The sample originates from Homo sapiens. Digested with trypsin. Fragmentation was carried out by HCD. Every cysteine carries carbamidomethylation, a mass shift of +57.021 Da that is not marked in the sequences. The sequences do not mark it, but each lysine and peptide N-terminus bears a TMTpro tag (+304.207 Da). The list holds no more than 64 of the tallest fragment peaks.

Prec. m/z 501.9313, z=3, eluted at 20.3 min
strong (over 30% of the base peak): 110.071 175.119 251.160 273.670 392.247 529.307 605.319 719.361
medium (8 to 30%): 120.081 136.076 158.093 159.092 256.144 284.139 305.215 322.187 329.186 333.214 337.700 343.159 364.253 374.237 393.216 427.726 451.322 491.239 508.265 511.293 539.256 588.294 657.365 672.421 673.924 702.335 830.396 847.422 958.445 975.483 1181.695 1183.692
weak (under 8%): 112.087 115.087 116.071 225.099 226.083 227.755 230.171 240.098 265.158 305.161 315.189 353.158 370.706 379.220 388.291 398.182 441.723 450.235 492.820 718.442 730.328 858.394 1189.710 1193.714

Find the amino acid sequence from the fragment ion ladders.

Precursor m/z 501.9313, charge 3+, neutral mass 1502.772 Da.

Stepping through the y ions from the C-terminus, beginning from water plus a proton (19.018):
y1 175.119: +156.101 = R
y2 322.187: +147.068 = F
y3 508.265: +186.078 = W
y4 605.319: +97.054 = P
y5 719.361: +114.042 = N
y6 847.422: +128.061 = Q
y7 975.483: +128.061 = Q
Gap from the last y ion to MH+: 528.30 = a gap that may be H + S, after taking off the terminal +304.21 (this step gives no order)

Start at 1.007 (a proton) and follow the b series from the N-terminus:
b1 392.247: +391.240 = S with the terminal +304.21
b2 529.307: +137.060 = H
b3 657.365: +128.058 = Q

The matched sequence, SHQQNPWFR, has a theoretical mass of 1502.770 Da.

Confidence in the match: secure, 99%
Peak labels: 110.071 = immonium H; 605.319 = y4; 529.307 = b2; 392.247 = b1; 175.119 = y1; 719.361 = y5; 329.186 = b3++; 847.422 = y6; 305.215 = tag ion; 588.294 = y4-NH3; 393.216 = b4++; 322.187 = y2; 284.139 = int PW; 958.445 = y7-NH3; 508.265 = y3; 975.483 = y7; 256.144 = int PW-CO; 120.081 = immonium F; 830.396 = y6-NH3; 159.092 = immonium W; 702.335 = y5-NH3; 657.365 = b3; 158.093 = y1-NH3; 511.293 = b2-H2O; 364.253 = a1; 491.239 = y3-NH3; 450.235 = b5++; 441.723 = b5-NH3++; 112.087 = immonium R-NH3; 265.158 = b2++; 305.161 = y2-NH3; 398.182 = int NPW